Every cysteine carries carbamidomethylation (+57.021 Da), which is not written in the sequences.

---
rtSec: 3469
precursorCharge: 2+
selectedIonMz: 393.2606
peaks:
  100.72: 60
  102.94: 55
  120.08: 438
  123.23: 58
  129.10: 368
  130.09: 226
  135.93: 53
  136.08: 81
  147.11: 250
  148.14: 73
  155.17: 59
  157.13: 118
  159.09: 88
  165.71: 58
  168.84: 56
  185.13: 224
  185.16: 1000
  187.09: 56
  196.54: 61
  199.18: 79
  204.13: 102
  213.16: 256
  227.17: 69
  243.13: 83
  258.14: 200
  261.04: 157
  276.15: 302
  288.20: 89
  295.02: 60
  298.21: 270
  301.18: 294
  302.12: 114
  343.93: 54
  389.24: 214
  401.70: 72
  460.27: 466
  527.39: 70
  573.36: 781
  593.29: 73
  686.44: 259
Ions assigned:
y1 +K	147.11
y2 +E	276.15
y3 +I	389.24
y4 +A	460.27
y5 +I	573.36
y6 +L	686.44
b2 +VL	213.16
y1-H2O	129.10
y1-NH3	130.09
y2-H2O	258.14
a2	185.16
internal IA-CO	157.13
internal IA	185.13
internal LI-CO	199.18
internal LI	227.17
internal IE	243.13
internal LIA	298.21
Best match: VLIAIEK (0.50); else VLLAIEK (0.50)
These differ only by I and L, which have the same mass.
Measured neutral mass: 784.507 Da

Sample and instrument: The sample: organism: Arabidopsis thaliana; strain: Col-0; material: purified chloroplasts from rosette leaves; time: about 9 weeks after sowing; medium: potting mix, short day (10 h light); extract: PreOmics iST lysis, S-trap tryptic digest. The digestion used trypsin. Spectra were recorded on Q Exactive HF using HCD fragmentation.